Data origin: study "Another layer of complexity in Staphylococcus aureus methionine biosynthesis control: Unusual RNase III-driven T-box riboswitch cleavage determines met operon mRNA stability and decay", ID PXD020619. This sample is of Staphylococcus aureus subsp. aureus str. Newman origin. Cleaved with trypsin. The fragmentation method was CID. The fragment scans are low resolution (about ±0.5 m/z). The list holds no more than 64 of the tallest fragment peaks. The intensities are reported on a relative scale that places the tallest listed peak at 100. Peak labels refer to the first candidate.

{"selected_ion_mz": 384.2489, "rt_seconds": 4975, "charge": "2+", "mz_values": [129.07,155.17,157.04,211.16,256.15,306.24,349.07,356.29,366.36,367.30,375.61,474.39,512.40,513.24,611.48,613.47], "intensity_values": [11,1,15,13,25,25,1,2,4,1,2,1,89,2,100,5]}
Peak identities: [(611.48, "y5"), (512.40, "y4"), (256.15, "b3"), (306.24, "y5²⁺"), (157.04, "b2"), (129.07, "a2"), (613.47, "b6"), (513.24, "y4 iso1"), (155.17, "y1")]
Peptide matches:
1) GVVPFLK(+8) (98%)
Monoisotopic mass: 766.4833 Da; Bond coverage: 3 of 6; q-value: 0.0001; Protein's organism: Staphylococcus aureus; Observed mass: 766.483 Da